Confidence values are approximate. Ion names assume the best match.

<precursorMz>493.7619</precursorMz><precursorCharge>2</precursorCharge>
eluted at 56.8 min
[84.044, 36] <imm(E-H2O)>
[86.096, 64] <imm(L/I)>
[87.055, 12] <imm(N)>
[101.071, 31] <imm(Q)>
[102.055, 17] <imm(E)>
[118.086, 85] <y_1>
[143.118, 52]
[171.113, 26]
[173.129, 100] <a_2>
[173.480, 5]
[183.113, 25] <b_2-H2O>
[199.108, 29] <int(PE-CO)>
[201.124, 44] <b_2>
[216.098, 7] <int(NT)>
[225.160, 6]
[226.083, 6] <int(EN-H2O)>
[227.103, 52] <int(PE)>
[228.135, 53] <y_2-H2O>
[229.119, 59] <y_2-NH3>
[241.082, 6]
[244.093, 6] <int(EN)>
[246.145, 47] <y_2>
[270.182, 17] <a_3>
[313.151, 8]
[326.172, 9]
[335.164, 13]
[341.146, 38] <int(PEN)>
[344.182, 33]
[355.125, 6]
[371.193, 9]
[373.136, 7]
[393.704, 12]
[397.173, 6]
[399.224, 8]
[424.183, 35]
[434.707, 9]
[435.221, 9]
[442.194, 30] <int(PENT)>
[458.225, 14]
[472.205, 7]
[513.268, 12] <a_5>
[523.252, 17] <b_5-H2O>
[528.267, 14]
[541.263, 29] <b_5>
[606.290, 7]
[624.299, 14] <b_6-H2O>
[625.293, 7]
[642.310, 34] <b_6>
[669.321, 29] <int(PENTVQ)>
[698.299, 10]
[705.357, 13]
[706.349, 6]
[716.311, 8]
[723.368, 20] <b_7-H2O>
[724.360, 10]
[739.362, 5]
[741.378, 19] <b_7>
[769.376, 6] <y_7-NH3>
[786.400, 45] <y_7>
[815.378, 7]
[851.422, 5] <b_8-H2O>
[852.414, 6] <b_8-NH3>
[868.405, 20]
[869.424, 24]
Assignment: SLPENTVQV
Assignment confidence: high, 99%
Elemental formula: C42H71N11O16; Precursor mass error: +1.2 ppm; Share of listed intensity explained: 71%; Bonds covered: 5 of 8; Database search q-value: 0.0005; Protein: Leucine-rich repeat flightless-interacting protein 1 (LRRFIP1, Q32MZ4); Measured neutral mass: 985.509 Da
Apparently also in the isolation window: GLVEENPEV, charge 2, m/z 493.25; its peaks: b_2 171.11, y_3 344.18, b_4 399.22, y_4 458.23, b_5 528.27, y_6 716.31, b_7 739.36, y_7 815.38, b_8 868.41

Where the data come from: The biological material was derived from Homo sapiens. Recorded for this sample: run type: fraction series; strain: SK-N-MC expressing HLA-A*02:01; material: cells; health: Ewing sarcoma; treatment: interferon gamma; dose: 100 IU/mL; time: 24 h; extract: HLA class I peptides (bb7.2 immunoprecipitation); fraction: 4. Protease: none. The spectra come from Orbitrap Fusion, and fragmentation was by HCD.